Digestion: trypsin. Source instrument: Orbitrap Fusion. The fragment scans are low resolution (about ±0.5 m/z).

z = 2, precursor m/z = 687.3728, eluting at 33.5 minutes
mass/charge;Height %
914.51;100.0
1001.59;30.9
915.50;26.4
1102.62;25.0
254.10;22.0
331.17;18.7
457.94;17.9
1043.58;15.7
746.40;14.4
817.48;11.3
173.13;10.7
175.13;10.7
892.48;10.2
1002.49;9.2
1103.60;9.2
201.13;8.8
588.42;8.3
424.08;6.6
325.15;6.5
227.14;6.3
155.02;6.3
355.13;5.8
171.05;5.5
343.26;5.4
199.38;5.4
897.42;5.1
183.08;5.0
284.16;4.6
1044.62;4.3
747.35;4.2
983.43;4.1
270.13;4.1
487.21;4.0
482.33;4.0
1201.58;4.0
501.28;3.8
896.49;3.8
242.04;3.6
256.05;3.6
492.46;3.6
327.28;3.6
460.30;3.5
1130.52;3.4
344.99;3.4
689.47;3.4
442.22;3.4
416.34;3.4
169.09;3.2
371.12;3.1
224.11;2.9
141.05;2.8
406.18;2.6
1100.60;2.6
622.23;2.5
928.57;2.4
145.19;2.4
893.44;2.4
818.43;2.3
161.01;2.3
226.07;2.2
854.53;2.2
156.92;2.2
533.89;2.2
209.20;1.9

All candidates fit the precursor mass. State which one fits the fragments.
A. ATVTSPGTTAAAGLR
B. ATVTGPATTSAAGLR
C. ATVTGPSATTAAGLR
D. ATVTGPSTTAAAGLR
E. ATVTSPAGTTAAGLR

Candidate E, ATVTSPAGTTAAGLR. b and y ions matched in the spectrum: 13 for A, 10 for B, 12 for C, 10 for D and 16 for E.

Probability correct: 0.99
Fragment annotation: 914.51: y10; 1001.59: y11; 915.50: y10 isotope; 1102.62: y12; 254.10: b3-H2O; 457.94: y10++; 746.40: y8; 817.48: y9; 173.13: b2; 175.13: y1; 1002.49: y11 isotope; 1103.60: y12 isotope; 588.42: y6; 155.02: b2-H2O; 355.13: b4-H2O; 897.42: y10-NH3; 747.35: y8 isotope; 270.13: y2-H2O; 487.21: y5; 501.28: y11++; 896.49: y10-H2O; 327.28: y3-H2O; 460.30: b5; 689.47: y7; 442.22: b5-H2O; 416.34: y4; 145.19: a2; 818.43: y9 isotope